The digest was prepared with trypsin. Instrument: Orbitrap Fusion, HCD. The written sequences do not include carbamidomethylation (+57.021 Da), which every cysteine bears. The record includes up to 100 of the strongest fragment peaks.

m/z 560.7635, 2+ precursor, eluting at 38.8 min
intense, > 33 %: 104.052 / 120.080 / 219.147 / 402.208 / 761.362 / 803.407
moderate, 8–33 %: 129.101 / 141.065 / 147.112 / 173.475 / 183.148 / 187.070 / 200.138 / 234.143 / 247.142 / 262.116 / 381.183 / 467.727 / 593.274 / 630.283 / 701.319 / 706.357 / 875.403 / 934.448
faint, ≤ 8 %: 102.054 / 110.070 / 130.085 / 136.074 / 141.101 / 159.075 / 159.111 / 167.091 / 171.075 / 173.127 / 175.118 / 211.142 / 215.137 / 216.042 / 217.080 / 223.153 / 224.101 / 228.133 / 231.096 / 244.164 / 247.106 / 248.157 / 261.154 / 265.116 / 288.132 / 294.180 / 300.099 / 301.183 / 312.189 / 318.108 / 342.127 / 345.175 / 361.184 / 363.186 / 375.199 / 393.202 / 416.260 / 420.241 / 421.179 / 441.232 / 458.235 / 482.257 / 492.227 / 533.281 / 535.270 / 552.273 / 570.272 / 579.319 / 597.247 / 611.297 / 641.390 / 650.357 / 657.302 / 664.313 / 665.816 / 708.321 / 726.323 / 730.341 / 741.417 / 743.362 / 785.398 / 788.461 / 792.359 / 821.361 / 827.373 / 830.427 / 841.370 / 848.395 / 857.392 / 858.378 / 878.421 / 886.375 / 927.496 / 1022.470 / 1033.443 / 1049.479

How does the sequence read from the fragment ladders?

Precursor record: m/z 560.7635 | charge 2+ | neutral mass 1119.512 Da.

Reading from the C-terminal end, the y series starts at water plus a proton (19.018):
y1 147.112: +128.094 = K
y2 234.143: +87.031 = S
y3 363.186: +129.043 = E
y4 492.227: +129.041 = E
y5 593.274: +101.047 = T
y6 706.357: +113.083 = L/I
y7 803.407: +97.050 = P
y8 934.448: +131.041 = M
y9 1049.479: +115.031 = D
MH+ - last y ion: 71.04 = A

For the b series, read from the N-terminus and start from a proton (1.007):
b ion 187.070: +186.063 = possibly W, or A + D, or E + G
b ion 318.108: +131.038 = M

The spectrum is assigned to ADMPLTEESK, calculated mass 1119.512 Da. The ladders do not distinguish L from I.

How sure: 99%
Peak annotations:
| m/z | ion |
|---|---|
| 147.112 | y1 |
| 234.143 | y2 |
| 363.186 | y3 |
| 492.227 | y4 |
| 593.274 | y5 |
| 706.357 | y6 |
| 803.407 | y7 |
| 402.208 | y7++ |
| 934.448 | y8 |
| 467.727 | y8++ |
| 1049.479 | y9 |
| 187.070 | b2 |
| 318.108 | b3 |
| 129.101 | y1-H2O |
| 130.085 | y1-NH3 |
| 345.175 | y3-H2O |
| 288.132 | y5-H2O++ |
| 785.398 | y7-H2O |
| 393.202 | y7-H2O++ |
| 300.099 | b3-H2O |
| 159.075 | a2 |
| 294.180 | internal PLT-H2O |
| 312.189 | internal PLT |
| 441.232 | internal PLTE |
| 570.272 | internal PLTEE |
| 657.302 | internal PLTEES |
| 102.054 | immonium E |
| 104.052 | immonium M |